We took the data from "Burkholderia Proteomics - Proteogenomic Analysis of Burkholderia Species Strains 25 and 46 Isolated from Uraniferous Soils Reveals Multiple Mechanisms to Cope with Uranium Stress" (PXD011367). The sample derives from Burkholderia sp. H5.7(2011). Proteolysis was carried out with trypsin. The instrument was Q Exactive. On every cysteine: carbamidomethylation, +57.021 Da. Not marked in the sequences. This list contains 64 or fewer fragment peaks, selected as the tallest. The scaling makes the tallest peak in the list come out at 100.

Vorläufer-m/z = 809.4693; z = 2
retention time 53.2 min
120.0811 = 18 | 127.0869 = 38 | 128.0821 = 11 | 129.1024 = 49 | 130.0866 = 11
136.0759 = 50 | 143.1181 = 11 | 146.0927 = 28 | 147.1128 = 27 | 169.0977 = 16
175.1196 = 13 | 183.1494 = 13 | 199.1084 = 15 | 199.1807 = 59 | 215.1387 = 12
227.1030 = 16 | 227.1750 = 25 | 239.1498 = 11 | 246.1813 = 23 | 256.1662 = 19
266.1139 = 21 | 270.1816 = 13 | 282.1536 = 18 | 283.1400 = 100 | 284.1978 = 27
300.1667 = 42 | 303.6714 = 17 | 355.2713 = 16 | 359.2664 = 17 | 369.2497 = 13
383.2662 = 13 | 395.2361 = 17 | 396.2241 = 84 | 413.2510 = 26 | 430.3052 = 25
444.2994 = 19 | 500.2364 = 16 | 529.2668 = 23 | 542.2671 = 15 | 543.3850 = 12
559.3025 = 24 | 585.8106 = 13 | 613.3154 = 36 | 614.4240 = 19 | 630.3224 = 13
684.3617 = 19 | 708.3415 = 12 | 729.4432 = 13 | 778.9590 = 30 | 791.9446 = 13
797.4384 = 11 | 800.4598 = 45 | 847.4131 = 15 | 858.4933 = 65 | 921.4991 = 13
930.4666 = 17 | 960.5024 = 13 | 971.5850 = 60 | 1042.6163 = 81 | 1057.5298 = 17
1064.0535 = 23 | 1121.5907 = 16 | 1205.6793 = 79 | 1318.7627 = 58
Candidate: QK(carb)LYAIEDALALVK, 90%
PTMs: carbamylation on K2
Chemical formula: C74H124N18O22
Calculated mass: 1616.9138 Da
Neutral mass: 1616.924 Da
Labelled peaks:
| m/z | ion |
|---|---|
| 129.1024 | y1-H2O |
| 130.0866 | y1-NH3 |
| 136.0759 | imm(Y) |
| 147.1128 | y1 |
| 246.1813 | y2 |
| 256.1662 | int(ALA) |
| 282.1536 | b2-H2O |
| 283.1400 | b2-NH3 |
| 284.1978 | int(ALV) |
| 300.1667 | b2 |
| 359.2664 | y3 |
| 369.2497 | int(ALAL) |
| 395.2361 | b3-H2O |
| 396.2241 | b3-NH3 |
| 413.2510 | b3 |
| 430.3052 | y4 |
| 529.2668 | b9-H2O²⁺ |
| 543.3850 | y5 |
| 585.8106 | b10-H2O²⁺ |
| 614.4240 | y6 |
| 630.3224 | b5-NH3 |
| 800.4598 | precursor-H2O²⁺ |
| 858.4933 | y8 |
| 971.5850 | y9 |
| 1042.6163 | y10 |
| 1057.5298 | b9-H2O |
| 1205.6793 | y11 |
| 1318.7627 | y12 |